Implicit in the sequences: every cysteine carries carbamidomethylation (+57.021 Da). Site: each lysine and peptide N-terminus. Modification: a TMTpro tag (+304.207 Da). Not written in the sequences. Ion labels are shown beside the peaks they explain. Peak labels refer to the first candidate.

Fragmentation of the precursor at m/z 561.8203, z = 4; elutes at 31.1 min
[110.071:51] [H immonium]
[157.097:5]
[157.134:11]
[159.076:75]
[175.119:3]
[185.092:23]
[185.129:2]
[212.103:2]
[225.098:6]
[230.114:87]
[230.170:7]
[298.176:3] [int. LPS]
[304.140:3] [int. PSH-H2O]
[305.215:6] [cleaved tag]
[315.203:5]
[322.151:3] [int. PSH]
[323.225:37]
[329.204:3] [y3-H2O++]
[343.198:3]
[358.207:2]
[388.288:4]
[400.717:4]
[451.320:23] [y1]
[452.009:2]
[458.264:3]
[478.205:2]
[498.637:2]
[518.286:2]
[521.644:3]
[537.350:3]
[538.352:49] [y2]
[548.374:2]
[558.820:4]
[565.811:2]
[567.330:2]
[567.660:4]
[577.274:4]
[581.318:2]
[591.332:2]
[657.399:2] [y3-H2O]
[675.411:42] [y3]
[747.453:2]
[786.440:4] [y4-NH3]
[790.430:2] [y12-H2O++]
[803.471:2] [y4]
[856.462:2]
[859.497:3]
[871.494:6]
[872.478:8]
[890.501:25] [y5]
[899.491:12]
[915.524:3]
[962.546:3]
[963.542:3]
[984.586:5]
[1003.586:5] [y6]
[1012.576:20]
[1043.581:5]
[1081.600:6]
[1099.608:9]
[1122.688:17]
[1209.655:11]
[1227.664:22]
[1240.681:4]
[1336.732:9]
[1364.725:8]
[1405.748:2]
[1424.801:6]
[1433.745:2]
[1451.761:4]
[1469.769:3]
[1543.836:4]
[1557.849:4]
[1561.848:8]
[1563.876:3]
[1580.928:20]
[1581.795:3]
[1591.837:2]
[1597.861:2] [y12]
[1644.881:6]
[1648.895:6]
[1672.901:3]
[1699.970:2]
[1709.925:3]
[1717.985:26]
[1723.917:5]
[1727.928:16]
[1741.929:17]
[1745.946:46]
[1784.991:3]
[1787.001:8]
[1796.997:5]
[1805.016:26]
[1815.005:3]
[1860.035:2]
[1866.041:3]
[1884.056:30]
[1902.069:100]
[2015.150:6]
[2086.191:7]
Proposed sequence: SAALPSHSSVISQHSK
Match confidence: highly likely, 90%
Elemental formula: C85[13C]14H164N24[15N]4O30; Theoretical neutral mass: 2243.2519 Da; Share of listed intensity explained: 21%; Bond coverage: 7 of 15; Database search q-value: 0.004; Protein: Alpha-ketoglutarate dehydrogenase subunit 4 (Kgd4, A0A8I6GIV1); Organism: Rattus norvegicus; Measured neutral mass: 2243.252 Da

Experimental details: Sample source (organism): Rattus norvegicus. Recorded for this sample: material: hippocampus; time: young adult (8 weeks old at start); tmt mix: ethanol gavage and water gavage rats; fraction: 8. The protease here was trypsin. What were the spectra measured on? Q Exactive HF.